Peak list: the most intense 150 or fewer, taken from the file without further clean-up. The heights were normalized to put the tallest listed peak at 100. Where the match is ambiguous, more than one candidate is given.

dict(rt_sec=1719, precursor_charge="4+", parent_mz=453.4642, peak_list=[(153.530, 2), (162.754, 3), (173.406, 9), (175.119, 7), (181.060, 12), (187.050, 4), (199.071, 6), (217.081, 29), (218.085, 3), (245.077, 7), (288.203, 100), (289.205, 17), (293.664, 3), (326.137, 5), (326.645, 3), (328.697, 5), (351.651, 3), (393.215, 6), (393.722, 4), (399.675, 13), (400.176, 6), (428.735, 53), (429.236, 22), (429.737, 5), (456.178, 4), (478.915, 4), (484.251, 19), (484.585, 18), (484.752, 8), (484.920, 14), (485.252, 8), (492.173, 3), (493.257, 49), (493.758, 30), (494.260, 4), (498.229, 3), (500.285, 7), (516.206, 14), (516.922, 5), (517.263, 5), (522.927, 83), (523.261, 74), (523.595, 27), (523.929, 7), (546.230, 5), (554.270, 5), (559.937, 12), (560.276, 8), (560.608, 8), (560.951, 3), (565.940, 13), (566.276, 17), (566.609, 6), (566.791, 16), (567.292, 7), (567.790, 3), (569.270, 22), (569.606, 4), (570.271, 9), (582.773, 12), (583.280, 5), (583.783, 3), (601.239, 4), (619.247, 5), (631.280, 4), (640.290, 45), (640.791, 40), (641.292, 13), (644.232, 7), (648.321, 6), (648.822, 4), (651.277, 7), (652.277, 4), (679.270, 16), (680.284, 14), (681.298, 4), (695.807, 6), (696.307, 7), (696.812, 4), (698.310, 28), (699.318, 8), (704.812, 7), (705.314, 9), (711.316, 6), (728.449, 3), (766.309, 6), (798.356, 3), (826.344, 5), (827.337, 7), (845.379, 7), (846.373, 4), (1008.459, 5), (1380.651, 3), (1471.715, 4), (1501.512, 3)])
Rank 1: DEDRYFEAERPDLR (near certain)
Calculated mass: 1809.8282 Da
Explained intensity: 62%
Bond coverage: 12 of 13
Protein: Uridine kinase (udk, A0A0D8FWK5)
Species: Ferrimicrobium acidiphilum
Order taken from the database: D3-R4
What each peak is: 175.119 is y1, 217.081 is a2, 218.085 is a2 isotope, 245.077 is b2, 288.203 is y2, 289.205 is y2 isotope, 328.697 is y5++, 393.215 is y6++, 428.735 is y7++, 429.236 is y7++ isotope, 429.737 is y7++ 2nd isotope, 484.251 is y8-H2O++, 484.752 is y8-H2O++ isotope, 485.252 is y8-H2O++ 2nd isotope, 493.257 is y8++, 493.758 is y8++ isotope, 494.260 is y8++ 2nd isotope, 498.229 is internal ERPD, 500.285 is y4, 516.206 is b4, 522.927 is y12+++, 523.261 is y12+++ isotope, 523.595 is y12+++ 2nd isotope, 523.929 is y12+++ 3rd isotope, 565.940 is y13+++, 566.276 is y13+++ isotope, 566.609 is y13+++ 2nd isotope, 566.791 is y9++, 567.292 is y9++ isotope, 567.790 is y9++ 2nd isotope, 648.321 is y10++, 648.822 is y10++ isotope, 651.277 is a5, 652.277 is a5 isotope, 679.270 is b5, 695.807 is b11-H2O++, 696.307 is b11-NH3++, 696.812 is b11-NH3++ isotope, 704.812 is b11++, 705.314 is b11++ isotope, 826.344 is b6

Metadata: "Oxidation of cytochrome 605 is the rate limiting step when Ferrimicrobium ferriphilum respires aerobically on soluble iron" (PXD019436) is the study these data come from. Taxonomy: Ferrimicrobium acidiphilum DSM 19497. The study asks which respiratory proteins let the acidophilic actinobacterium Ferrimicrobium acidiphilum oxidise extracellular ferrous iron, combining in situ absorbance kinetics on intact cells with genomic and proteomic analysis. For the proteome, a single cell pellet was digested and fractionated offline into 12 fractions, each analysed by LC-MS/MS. Experimental condition: strain: DSM 19497; material: cells. The protein sample was treated with trypsin for digestion. Instrument: Orbitrap Fusion (fragmentation by HCD).